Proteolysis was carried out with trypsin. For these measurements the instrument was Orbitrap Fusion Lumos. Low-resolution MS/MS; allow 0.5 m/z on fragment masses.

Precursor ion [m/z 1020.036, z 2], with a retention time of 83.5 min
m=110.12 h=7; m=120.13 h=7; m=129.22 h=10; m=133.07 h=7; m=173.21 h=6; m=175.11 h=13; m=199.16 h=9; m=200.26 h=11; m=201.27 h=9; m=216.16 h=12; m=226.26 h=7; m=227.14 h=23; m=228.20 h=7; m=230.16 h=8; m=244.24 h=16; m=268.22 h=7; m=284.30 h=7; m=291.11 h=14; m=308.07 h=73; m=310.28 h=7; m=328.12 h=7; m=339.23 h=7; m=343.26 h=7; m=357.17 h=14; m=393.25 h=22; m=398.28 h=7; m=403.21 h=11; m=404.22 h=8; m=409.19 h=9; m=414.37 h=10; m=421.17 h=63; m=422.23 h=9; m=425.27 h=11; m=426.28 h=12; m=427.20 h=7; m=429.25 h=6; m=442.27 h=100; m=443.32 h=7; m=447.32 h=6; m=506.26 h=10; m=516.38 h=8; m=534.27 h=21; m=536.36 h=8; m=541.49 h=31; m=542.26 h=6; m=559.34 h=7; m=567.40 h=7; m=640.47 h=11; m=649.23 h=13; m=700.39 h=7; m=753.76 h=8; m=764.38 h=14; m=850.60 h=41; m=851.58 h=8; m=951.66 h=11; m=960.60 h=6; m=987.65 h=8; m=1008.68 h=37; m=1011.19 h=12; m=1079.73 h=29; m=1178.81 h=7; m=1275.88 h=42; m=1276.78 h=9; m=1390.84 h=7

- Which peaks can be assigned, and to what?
  y4 442.27 | b2 308.07 | b3 421.17 | y13 1275.88 | y8 850.60 | y10 1008.68 | y5 541.49 | y11 1079.73 | a3 393.25 | b4 534.27 | b6 764.38 | b2-NH3 291.11 | y1 175.11 | b5 649.23 | p-H2O++ 1011.19 | y6 640.47 | b3-H2O 403.21 | y4-NH3 425.27 | y9 951.66 | a4 506.26 | b3 isotope 422.23 | y13 isotope 1276.78 | y8 isotope 851.58 | b4-H2O 516.38 | a1 133.07 | y12 1178.81 | y4 isotope 443.32 | y14 1390.84 | b8 960.60

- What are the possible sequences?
  * C(cam)M(ox)IIDDPVAGTPLVVPLGR, 0.99

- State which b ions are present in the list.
  b2, b3, b4, b5, b6 and b8.